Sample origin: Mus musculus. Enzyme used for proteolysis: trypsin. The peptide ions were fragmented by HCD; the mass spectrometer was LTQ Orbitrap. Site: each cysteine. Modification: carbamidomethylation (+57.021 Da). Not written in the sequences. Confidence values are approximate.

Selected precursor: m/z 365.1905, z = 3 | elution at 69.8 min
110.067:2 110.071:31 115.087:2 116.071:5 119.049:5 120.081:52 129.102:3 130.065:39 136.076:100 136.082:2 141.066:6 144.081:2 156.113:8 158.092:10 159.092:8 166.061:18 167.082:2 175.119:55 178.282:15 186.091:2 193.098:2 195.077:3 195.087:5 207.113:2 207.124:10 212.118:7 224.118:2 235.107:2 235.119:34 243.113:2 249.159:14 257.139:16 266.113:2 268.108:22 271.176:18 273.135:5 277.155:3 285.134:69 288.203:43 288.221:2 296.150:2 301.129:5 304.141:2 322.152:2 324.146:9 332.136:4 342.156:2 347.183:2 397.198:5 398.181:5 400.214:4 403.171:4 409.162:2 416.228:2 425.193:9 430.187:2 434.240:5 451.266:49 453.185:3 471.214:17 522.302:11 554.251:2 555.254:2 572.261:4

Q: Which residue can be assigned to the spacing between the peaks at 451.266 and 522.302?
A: The two peaks differ by 71.036; this matches alanine (A), residue mass 71.037.

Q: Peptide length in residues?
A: Its length is 8 residues.

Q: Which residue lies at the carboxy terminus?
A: Arginine, R.

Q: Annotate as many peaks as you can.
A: 175.119: y1 +R, 288.203: y2 +L, 451.266: y3 +Y, 522.302: y4 +A, 285.134: b2 +FH, 471.214: b3 +W, 572.261: b4 +T, 322.152: b5(2+) +A, 158.092: y1-17, 271.176: y2-17, 434.240: y3-17, 554.251: b4-18, 257.139: a2, 207.113: AY-28 internal, 235.107: AY internal, 249.159: YL-28 internal, 277.155: YL internal, 296.150: HW-28 internal, 324.146: HW internal, 425.193: HWT internal, 110.071: immonium H, 120.081: immonium F, 136.076: immonium Y, 159.092: immonium W

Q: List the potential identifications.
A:
- FHWTAYLR - 99%

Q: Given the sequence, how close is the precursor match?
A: Calc. m/z 365.1908, error -0.8 ppm.

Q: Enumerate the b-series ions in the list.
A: b2, b3, b4 and b5.

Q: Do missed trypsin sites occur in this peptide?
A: Zero.